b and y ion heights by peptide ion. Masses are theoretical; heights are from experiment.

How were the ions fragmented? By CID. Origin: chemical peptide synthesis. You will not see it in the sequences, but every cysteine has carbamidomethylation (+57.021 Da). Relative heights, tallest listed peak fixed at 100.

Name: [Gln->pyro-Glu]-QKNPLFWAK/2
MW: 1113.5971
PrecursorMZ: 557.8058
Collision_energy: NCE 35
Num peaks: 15
218.150 6 y2
240.134 31 b2
354.177 16 b3
381.221 7 y6^2
404.229 31 y3
438.242 10 y7^2
451.230 2 b4
551.298 35 y4
564.314 5 b5
664.382 11 y5
711.382 17 b6
761.434 100 y6
875.477 38 y7
897.462 8 b7
968.499 9 b8

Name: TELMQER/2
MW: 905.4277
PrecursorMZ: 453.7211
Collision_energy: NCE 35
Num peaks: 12
175.119 2 y1
231.098 50 b2
304.162 5 y2
338.676 5 y5^2
344.182 16 b3
403.197 2 y6^2
432.220 15 y3
475.222 3 b4
563.261 31 y4
603.281 2 b5
676.345 100 y5
732.323 2 b6

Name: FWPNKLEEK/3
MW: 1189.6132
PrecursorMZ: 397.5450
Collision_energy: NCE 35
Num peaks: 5
276.155 2 y2
334.155 20 b2
429.240 100 y7^2
522.280 2 y8^2
522.761 2 b8^2

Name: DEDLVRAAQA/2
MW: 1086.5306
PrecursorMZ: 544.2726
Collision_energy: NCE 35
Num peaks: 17
218.114 13 y2
245.077 6 b2
289.151 3 y3
360.104 17 b3
400.201 2 b7^2
422.238 3 y8^2
435.719 13 b8^2
473.188 17 b4
486.759 7 y9^2
499.749 100 b9^2
516.289 40 y5
572.256 23 b5
615.357 24 y6
728.357 20 b6
799.394 10 b7
843.468 13 y8
870.432 54 b8

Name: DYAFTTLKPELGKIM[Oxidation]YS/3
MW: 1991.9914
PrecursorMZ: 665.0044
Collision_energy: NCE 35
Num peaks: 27
269.113 2 y2
279.098 17 b2
350.135 22 b3
414.220 1 y7^2
470.742 3 b8^2
497.203 12 b4
519.269 1 b9^2
527.268 33 y9^2
529.233 2 y4
583.790 2 b10^2
591.315 17 y10^2
598.251 8 b5
640.332 6 b11^2
647.857 12 y11^2
698.381 33 y12^2
699.298 11 b6
714.349 10 y6
748.905 100 y13^2
789.432 2 b14^2
812.383 17 b7
822.439 85 y14^2
827.433 5 y7
857.958 99 y15^2
862.950 15 b15^2
940.477 9 b8
944.482 12 b16^2
1053.529 10 y9

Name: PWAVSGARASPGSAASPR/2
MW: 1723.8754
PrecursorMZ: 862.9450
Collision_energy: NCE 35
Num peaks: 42
272.172 10 y2
284.139 34 b2
355.176 52 b3
359.204 7 y3
430.241 7 y4
454.245 17 b4
501.278 10 y5
528.781 6 y11^2
541.277 7 b5
564.299 4 y12^2
569.294 1 b12^2
588.310 7 y6
592.810 17 y13^2
598.298 4 b6
612.810 3 b13^2
636.326 13 y14^2
645.331 7 y7
648.328 4 b14^2
669.336 11 b7
683.847 6 b15^2
685.860 15 y15^2
721.379 24 y16^2
727.363 4 b16^2
742.384 87 y8
775.889 3 b17^2
814.419 27 y17^2
825.437 44 b8
829.416 70 y9
896.474 15 b9
900.453 100 y10
983.506 48 b10
1056.554 3 y11
1080.558 3 b11
1127.592 3 y12
1137.580 10 b12
1184.613 3 y13
1224.612 14 b13
1271.645 4 y14
1295.649 17 b14
1366.686 34 b15
1453.718 51 b16
1550.771 10 b17

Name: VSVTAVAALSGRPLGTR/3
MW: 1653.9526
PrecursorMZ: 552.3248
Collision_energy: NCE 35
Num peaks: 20
187.108 8 b2
223.640 1 y4^2
272.166 3 y5^2
286.176 1 b3
350.217 3 y6^2
387.224 10 b4
458.261 8 b5
514.304 18 y10^2
543.325 21 y5
556.825 4 b12^2
557.329 10 b6
599.357 49 y12^2
628.366 4 b7
634.875 41 y13^2
685.399 92 y14^2
699.426 1 y6
734.933 100 y15^2
778.449 73 y16^2
812.488 3 b9
899.520 3 b10

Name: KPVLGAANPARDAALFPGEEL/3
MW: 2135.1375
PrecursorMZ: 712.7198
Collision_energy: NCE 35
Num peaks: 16
544.261 36 y5
631.354 4 b13^2
637.403 1 b7
666.873 6 b14^2
691.330 18 y6
693.357 2 y13^2
723.415 33 b15^2
796.949 100 b16^2
804.414 2 y7
845.475 2 b17^2
873.986 1 b18^2
875.451 1 y8
938.507 15 b19^2
946.488 2 y9
1003.029 7 b20^2
1004.529 3 y20^2

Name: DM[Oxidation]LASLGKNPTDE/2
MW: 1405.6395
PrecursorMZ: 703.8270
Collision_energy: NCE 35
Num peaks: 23
263.070 15 b2
364.135 2 y3
376.154 16 b3
447.191 18 b4
461.188 54 y4
473.737 1 b9^2
516.254 7 y10^2
522.263 5 b10^2
534.223 9 b5
572.787 14 b11^2
575.231 24 y5
630.300 100 b12^2
646.314 8 y12^2
647.307 30 b6
760.347 84 y7
832.423 26 b8
873.431 23 y8
946.466 67 b9
960.463 49 y9
1031.500 16 y10
1043.519 2 b10
1144.567 22 b11
1259.594 3 b12

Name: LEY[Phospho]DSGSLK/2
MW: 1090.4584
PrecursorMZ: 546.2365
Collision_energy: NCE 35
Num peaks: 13
243.134 19 b2
260.197 1 y2
347.229 2 y3
404.250 3 y4
486.164 7 b3
489.694 10 y8^2
491.282 19 y5
601.191 12 b4
606.309 8 y6
832.276 2 b7
849.339 100 y7
945.360 2 b8
978.382 13 y8

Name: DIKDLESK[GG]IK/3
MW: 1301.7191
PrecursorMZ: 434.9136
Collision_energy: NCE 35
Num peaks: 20
147.113 7 y1
229.118 27 b2
251.671 3 y3^2
260.197 37 y2
295.187 41 y4^2
357.687 41 b6^2
359.708 4 y5^2
401.203 8 b7^2
416.250 100 y6^2
472.240 21 b4
473.764 6 y7^2
502.335 22 y3
522.272 17 b8^2
537.811 78 y8^2
578.814 8 b9^2
585.324 43 b5
589.367 95 y4
714.367 22 b6
718.409 3 y5
801.399 3 b7

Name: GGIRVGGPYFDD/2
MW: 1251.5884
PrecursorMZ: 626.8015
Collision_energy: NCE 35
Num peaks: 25
228.134 4 b3
249.072 26 y2
270.666 1 b6^2
299.177 2 b7^2
347.703 3 b8^2
384.235 17 b4
396.140 26 y3
429.235 13 b9^2
483.304 32 b5
502.769 42 b10^2
513.238 13 y9^2
540.325 45 b6
559.203 11 y4
560.283 91 b11^2
569.780 21 y10^2
597.347 46 b7
598.291 100 y11^2
656.256 22 y5
694.399 8 b8
713.278 22 y6
770.299 23 y7
857.463 84 b9
869.368 17 y8
1004.531 69 b10
1025.469 8 y9

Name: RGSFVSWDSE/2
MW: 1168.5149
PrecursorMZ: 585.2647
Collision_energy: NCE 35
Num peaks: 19
214.130 1 b2
235.092 26 y2
274.153 4 b5^2
301.162 2 b3
350.119 21 y3
410.709 5 b7^2
448.230 14 b4
468.222 43 b8^2
511.738 39 b9^2
536.199 60 y4
547.299 100 b5
623.231 56 y5
634.331 40 b6
722.299 11 y6
820.410 94 b7
869.368 2 y7
935.437 64 b8
956.400 3 y8
1022.469 41 b9

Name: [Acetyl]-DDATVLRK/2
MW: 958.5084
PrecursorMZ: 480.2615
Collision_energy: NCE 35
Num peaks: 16
147.113 2 y1
258.187 1 y4^2
273.072 11 b2
303.214 10 y2
308.711 8 y5^2
344.109 62 b3
401.743 100 y7^2
416.298 30 y3
445.157 11 b4
515.366 38 y4
544.225 2 b5
616.414 52 y5
657.309 2 b6
687.451 7 y6
802.478 3 y7
813.410 14 b7